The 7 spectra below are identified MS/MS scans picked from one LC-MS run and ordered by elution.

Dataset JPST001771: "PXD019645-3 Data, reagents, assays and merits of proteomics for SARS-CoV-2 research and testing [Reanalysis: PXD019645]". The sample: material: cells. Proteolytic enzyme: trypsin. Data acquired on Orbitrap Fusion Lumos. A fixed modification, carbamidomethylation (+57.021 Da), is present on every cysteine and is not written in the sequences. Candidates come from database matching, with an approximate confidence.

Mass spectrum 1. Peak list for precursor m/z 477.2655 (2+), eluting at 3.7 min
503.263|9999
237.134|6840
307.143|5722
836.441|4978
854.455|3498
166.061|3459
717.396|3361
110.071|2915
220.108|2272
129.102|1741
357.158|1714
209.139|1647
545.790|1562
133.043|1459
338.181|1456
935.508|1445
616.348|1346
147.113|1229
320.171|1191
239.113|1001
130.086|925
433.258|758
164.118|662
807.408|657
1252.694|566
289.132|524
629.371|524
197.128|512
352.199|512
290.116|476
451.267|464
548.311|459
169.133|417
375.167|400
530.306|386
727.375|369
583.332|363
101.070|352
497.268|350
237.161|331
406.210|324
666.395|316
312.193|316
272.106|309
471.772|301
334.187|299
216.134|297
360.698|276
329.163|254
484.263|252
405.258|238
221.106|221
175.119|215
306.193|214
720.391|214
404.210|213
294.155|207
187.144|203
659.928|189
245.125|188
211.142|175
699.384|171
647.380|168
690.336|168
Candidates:
- VHTIPVCK | 0.99
Modified residues: only the fixed ones; Intensity explained: 78%
Annotated peaks: imm(H) (110.071), y(1)-H2O (129.102), y(1)-NH3 (130.086), imm(C(cam)) (133.043), y(1) (147.113), PV-CO internal (169.133), PV internal (197.128), a(2) (209.139), IP internal (211.142), b(2) (237.134), HT internal (239.113), y(2)-H2O (289.132), y(2)-NH3 (290.116), y(2) (307.143), TIP internal (312.193), b(3)-H2O (320.171), HTI-H2O internal (334.187), b(3) (338.181), HTI internal (352.199), PVC internal (357.158), b(7)^2 (404.210), y(3) (406.210), b(4)-H2O (433.258), b(4) (451.267), y(4) (503.263), b(5)-H2O (530.306), b(5) (548.311), y(5) (616.348), b(6)-H2O (629.371), b(6) (647.380), y(6)-H2O (699.384), y(6) (717.396), b(7) (807.408), y(7)-H2O (836.441), y(7) (854.455)

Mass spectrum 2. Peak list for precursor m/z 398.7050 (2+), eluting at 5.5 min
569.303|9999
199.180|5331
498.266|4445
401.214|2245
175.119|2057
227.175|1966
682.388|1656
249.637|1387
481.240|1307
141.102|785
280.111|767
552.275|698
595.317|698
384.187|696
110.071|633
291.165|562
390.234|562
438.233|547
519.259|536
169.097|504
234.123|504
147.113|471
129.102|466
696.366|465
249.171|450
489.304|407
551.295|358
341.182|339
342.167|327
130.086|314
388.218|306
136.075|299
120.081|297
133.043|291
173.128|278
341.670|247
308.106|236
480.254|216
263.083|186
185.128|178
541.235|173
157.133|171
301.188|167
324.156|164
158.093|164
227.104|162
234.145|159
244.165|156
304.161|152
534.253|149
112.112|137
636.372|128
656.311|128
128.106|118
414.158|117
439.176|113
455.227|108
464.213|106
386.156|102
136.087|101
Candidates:
- CFVVGSK | 0.90
Modified residues: only the fixed ones; Intensity explained: 10%
Annotated peaks: imm(F) (120.081), y(1)-H2O (129.102), y(1)-NH3 (130.086), a(1) (133.043), y(1) (147.113), y(2) (234.145), a(2) (280.111), y(3) (291.165), b(2) (308.106), y(4) (390.234), y(5) (489.304), y(6) (636.372)

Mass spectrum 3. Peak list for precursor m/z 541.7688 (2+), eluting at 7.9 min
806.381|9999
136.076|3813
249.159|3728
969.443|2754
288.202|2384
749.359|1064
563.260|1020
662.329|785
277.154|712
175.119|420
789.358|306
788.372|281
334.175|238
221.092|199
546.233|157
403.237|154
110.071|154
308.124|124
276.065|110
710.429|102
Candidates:
- LYGSVCDLR | 0.99
Modified residues: only the fixed ones; Intensity explained: 99%
Annotated peaks: imm(Y) (136.076), y(1) (175.119), YG internal (221.092), a(2) (249.159), CD internal (276.065), b(2) (277.154), y(2) (288.202), YGS internal (308.124), b(3) (334.175), y(4)-NH3 (546.233), y(4) (563.260), y(5) (662.329), y(6) (749.359), y(7)-H2O (788.372), y(7)-NH3 (789.358), y(7) (806.381), y(8) (969.443)

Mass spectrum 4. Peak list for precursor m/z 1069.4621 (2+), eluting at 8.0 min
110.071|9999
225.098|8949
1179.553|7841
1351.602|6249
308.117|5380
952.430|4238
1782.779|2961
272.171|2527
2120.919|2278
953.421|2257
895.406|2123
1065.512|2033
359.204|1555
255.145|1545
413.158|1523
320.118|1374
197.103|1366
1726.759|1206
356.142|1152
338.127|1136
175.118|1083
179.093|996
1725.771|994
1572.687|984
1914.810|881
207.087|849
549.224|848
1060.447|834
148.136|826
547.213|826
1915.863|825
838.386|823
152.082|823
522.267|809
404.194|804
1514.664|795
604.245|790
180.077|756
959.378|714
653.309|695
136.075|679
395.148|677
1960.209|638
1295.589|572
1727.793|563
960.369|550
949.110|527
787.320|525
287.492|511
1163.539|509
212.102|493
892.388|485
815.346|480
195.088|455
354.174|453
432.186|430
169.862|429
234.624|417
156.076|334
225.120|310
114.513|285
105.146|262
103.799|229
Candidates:
- HSMGPGGYGDNLGGGQMYSPR | 0.99
Modified residues: none; Intensity explained: 70%
Annotated peaks: imm(H) (110.071), imm(Y) (136.075), y(1) (175.118), a(2) (197.103), b(2)-H2O (207.087), GPG internal (212.102), b(2) (225.098), y(2)-NH3 (255.145), y(2) (272.171), b(3)-H2O (338.127), b(3) (356.142), y(3) (359.204), b(4)-H2O (395.148), b(4) (413.158), PGGYG internal (432.186), y(4) (522.267), PGGYGD internal (547.213), b(6)-H2O (549.224), y(5) (653.309), b(8) (787.320), y(7) (838.386), y(8) (895.406), y(9) (952.430), b(10) (959.378), precursor-H2O^2 (1060.447), y(10) (1065.512), y(11) (1179.553), y(13) (1351.602), y(14) (1514.664), y(17) (1725.771), y(18) (1782.779)

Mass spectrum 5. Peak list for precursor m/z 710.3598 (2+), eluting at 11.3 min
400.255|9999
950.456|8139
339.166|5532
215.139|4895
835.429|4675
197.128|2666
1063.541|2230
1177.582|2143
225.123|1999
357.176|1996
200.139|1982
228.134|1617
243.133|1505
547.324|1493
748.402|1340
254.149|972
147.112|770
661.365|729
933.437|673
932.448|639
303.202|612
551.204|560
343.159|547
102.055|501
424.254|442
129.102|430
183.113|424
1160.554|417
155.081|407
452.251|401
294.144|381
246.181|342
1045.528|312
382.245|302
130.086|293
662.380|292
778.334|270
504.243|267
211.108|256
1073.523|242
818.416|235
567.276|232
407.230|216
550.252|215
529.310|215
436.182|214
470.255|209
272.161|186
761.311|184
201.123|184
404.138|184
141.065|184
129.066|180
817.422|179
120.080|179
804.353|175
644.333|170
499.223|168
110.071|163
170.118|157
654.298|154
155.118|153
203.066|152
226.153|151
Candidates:
- ELNLDSSNFPGVK | 0.99
Modified residues: none; Intensity explained: 87%
Annotated peaks: a(1) (102.055), imm(F) (120.080), y(1)-H2O (129.102), y(1)-NH3 (130.086), y(1) (147.112), PG internal (155.081), LN-CO internal (200.139), DS internal (203.066), a(2) (215.139), b(2)-H2O (225.123), LN internal (228.134), b(2) (243.133), y(2) (246.181), PGV internal (254.149), y(3) (303.202), b(3)-H2O (339.166), NLD internal (343.159), b(3) (357.176), y(4)-H2O (382.245), y(4) (400.255), DSSN internal (404.138), SSNF internal (436.182), b(4)-H2O (452.251), y(5) (547.324), b(5)-H2O (567.276), y(6)-NH3 (644.333), y(6) (661.365), y(7) (748.402), y(8)-H2O (817.422), y(8) (835.429), y(9)-H2O (932.448), y(9)-NH3 (933.437), y(9) (950.456), y(10)-H2O (1045.528), y(10) (1063.541), y(11)-NH3 (1160.554), y(11) (1177.582)

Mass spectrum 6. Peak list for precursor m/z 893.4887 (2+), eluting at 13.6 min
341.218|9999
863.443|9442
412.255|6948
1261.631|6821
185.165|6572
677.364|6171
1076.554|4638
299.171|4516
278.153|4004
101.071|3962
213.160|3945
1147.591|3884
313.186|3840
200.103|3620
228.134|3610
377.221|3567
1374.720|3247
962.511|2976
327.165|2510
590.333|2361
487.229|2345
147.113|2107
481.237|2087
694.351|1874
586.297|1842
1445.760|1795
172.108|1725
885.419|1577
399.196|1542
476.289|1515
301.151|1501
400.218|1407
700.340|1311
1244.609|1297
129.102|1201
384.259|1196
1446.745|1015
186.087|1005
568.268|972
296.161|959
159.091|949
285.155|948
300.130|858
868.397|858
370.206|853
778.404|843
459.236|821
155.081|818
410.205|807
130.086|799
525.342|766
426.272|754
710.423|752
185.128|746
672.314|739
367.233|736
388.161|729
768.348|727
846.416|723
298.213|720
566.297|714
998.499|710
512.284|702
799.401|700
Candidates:
- IVQALNANVWSNVVMK | 0.99
Modified residues: none; Intensity explained: 84%
Annotated peaks: imm(Q) (101.071), y(1)-H2O (129.102), y(1)-NH3 (130.086), y(1) (147.113), imm(W) (159.091), QA-CO internal (172.108), AL internal (185.128), a(2) (185.165), NA internal (186.087), QA internal (200.103), b(2) (213.160), VQ internal (228.134), y(2) (278.153), ANV internal (285.155), VQA internal (299.171), NAN internal (300.130), SNV internal (301.151), QAL internal (313.186), b(3) (341.218), ALNA internal (370.206), y(3) (377.221), a(4) (384.259), WSN internal (388.161), NANV internal (399.196), SNVV internal (400.218), b(4) (412.255), y(4) (476.289), NVWS internal (487.229), b(5) (525.342), y(5) (590.333), y(6) (677.364), b(7) (710.423), y(14)-H2O^2 (778.404), y(7)-NH3 (846.416), y(7) (863.443), y(8) (962.511), y(9) (1076.554), y(10) (1147.591), y(11)-NH3 (1244.609), y(11) (1261.631), y(12) (1374.720), y(13) (1445.760)

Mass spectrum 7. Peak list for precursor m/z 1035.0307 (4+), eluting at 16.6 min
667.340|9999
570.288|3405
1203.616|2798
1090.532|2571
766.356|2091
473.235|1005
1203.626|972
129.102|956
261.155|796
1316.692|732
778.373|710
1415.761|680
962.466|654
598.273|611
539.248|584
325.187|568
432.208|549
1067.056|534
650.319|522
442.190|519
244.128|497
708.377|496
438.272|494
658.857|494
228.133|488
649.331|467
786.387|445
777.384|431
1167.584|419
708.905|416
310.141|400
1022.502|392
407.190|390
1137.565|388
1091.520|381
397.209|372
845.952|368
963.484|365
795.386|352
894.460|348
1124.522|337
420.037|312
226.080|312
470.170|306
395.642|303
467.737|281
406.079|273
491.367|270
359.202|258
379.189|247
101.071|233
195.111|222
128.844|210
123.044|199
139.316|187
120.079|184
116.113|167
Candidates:
- KPCPDPAPVQLIVQFLEQASKPSVNEQNQVQPPPDNK | 0.90
Modified residues: only the fixed ones; Intensity explained: 80%
Annotated peaks: imm(Q) (101.071), imm(F) (120.079), y(1)-H2O (129.102), PP internal (195.111), VQ internal (228.133), y(2)-NH3 (244.128), y(2) (261.155), PDP internal (310.141), PVQ internal (325.187), PPPD internal (407.190), b(8)^2 (432.208), PVQL internal (438.272), PCPD internal (470.170), y(4) (473.235), y(5) (570.288), b(5) (598.273), y(6)-H2O (649.331), y(6)-NH3 (650.319), b(12)^2 (658.857), y(6) (667.340), b(13)^2 (708.377), b(7) (766.356), y(7)-H2O (777.384), y(7)-NH3 (778.373), y(7) (795.386), b(15)^2 (845.952), y(8) (894.460), b(9) (962.466), b(10) (1090.532), y(21)^2 (1167.584), b(11) (1203.616), b(12) (1316.692), b(13) (1415.761)